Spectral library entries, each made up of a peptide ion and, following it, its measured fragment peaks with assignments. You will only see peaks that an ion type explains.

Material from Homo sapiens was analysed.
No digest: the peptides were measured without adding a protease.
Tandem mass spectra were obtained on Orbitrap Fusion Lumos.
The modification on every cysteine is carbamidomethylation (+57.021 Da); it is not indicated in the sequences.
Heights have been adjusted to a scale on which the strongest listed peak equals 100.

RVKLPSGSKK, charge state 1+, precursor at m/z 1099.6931
1082.666   100.0 precursor-NH3
953.588   34.1 b9
1081.682   22.1 precursor-H2O
603.345   18.7 y6
936.561   9.2 b9-NH3
844.524   6.2 y8
129.102   6.0 y1-H2O
497.356   5.6 b4
716.430   5.5 y7
943.592   5.3 y9
469.360   3.9 a4
457.240   3.8 int. PSGSK
384.270   3.2 b3
825.492   3.0 b8
585.335   2.5 y6-H2O
738.464   2.4 b7
797.493   1.8 a8
808.470   1.7 b8-NH3
807.484   1.7 b8-H2O
329.144   1.6 int. PSGS
698.414   1.5 y7-H2O
681.439   1.2 b6
256.177   1.1 b2
Conf.: very strong, 99%